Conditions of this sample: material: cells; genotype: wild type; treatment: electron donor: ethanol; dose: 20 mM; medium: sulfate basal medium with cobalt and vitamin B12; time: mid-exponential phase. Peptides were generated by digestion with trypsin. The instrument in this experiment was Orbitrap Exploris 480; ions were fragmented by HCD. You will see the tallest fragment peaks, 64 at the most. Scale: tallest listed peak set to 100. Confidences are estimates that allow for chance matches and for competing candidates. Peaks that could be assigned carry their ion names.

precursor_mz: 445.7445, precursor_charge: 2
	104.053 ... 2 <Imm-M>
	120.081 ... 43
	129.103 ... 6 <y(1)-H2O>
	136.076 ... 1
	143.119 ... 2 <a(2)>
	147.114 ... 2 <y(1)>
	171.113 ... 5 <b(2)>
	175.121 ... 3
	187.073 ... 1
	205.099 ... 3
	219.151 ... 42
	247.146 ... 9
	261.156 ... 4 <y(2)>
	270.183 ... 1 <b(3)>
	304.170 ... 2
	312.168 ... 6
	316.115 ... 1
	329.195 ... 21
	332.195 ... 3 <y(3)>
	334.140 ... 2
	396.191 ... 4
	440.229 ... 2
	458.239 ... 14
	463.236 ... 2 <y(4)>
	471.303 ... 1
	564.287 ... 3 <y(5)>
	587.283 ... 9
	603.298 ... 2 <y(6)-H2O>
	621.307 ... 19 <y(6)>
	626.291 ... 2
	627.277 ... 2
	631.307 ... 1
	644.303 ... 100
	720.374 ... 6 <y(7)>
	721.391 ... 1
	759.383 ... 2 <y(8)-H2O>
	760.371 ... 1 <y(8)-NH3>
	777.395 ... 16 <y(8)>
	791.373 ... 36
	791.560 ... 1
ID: LGVGTMANK
Match probability: 99%
Other possibilities: nothing close
Matched intensity: 20%; Bond coverage: 8 of 8; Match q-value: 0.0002; Source protein: Peptidoglycan-binding protein (C3Y92_01595, A0A4P6HG23); Location: 216-224
Looks chimeric with: VFGEEPGR (2+, m/z 445.73): 175.12 is y(1) | 247.15 is b(2) | 329.20 is y(3) | 458.24 is y(4) | 587.28 is y(5) | 644.30 is y(6) | 791.37 is y(7)